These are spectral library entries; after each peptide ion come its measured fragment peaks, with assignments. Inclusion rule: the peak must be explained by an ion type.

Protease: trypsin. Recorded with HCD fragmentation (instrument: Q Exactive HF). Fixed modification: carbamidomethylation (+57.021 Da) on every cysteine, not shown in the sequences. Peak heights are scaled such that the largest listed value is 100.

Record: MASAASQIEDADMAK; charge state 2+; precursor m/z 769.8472
-----
mass 129.1017 height 15 annotation y1-H2O+
mass 130.0863 height 15 annotation y1-NH3+
mass 147.1125 height 18 annotation y1+
mass 175.0909 height 74 annotation a2+
mass 203.0847 height 100 annotation b2+
mass 218.1490 height 17 annotation y2+
mass 343.1436 height 35 annotation b4-H2O+
mass 349.1902 height 27 annotation y3+
mass 464.2179 height 25 annotation y4+
mass 535.2593 height 38 annotation y5+
mass 650.2771 height 37 annotation y6+
mass 761.3112 height 26 annotation y7-H2O+
mass 779.3243 height 71 annotation y7+
mass 892.4090 height 61 annotation y8+
mass 1002.4694 height 20 annotation y9-H2O+
mass 1003.4504 height 20 annotation y9-NH3+
mass 1004.4401 height 19 annotation b10+
mass 1020.4556 height 21 annotation y9+
mass 1107.4985 height 81 annotation y10+
mass 1178.5431 height 39 annotation y11+
mass 1336.6089 height 31 annotation y13+
-----
Confidence in the match: 85%
Alternative assignments: MAASASQIEDADMAK | 10%

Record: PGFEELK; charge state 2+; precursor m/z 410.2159
-----
mass 120.0802 height 43 annotation imm(F)
mass 127.0862 height 24 annotation a2+
mass 129.1016 height 64 annotation y1-H2O+
mass 130.0856 height 32 annotation y1-NH3+
mass 147.1117 height 51 annotation y1+
mass 155.0820 height 34 annotation b2+
mass 177.1018 height 23 annotation int(GF-CO)
mass 205.0970 height 15 annotation int(GF)
mass 259.0910 height 24 annotation int(EE)
mass 260.1970 height 54 annotation y2+
mass 277.1179 height 26 annotation int(FE)
mass 302.1498 height 21 annotation b3+
mass 431.1922 height 34 annotation b4+
mass 560.2400 height 21 annotation b5+
mass 722.3681 height 100 annotation y6+
-----
Confidence in the match: 99%

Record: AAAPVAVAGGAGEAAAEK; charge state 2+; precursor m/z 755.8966
-----
mass 143.0817 height 13 annotation b2+
mass 147.1123 height 24 annotation y1+
mass 186.0869 height 20 annotation int(AGG)
mass 268.1649 height 82 annotation int(APV)
mass 311.1686 height 13 annotation b4+
mass 339.2014 height 28 annotation int(AAPV)
mass 367.2343 height 32 annotation int(PVAV)
mass 410.2401 height 19 annotation b5+
mass 418.2290 height 17 annotation y4+
mass 438.2709 height 15 annotation int(PVAVA)
mass 481.2775 height 17 annotation b6+
mass 580.3470 height 20 annotation b7+
mass 675.3308 height 12 annotation y7+
mass 746.3768 height 14 annotation y8+
mass 803.3917 height 23 annotation y9+
mass 860.4119 height 72 annotation y10+
mass 931.4483 height 100 annotation y11+
mass 1030.5208 height 61 annotation y12+
mass 1101.5613 height 47 annotation y13+
mass 1297.6670 height 15 annotation y15+
-----
Confidence in the match: 99%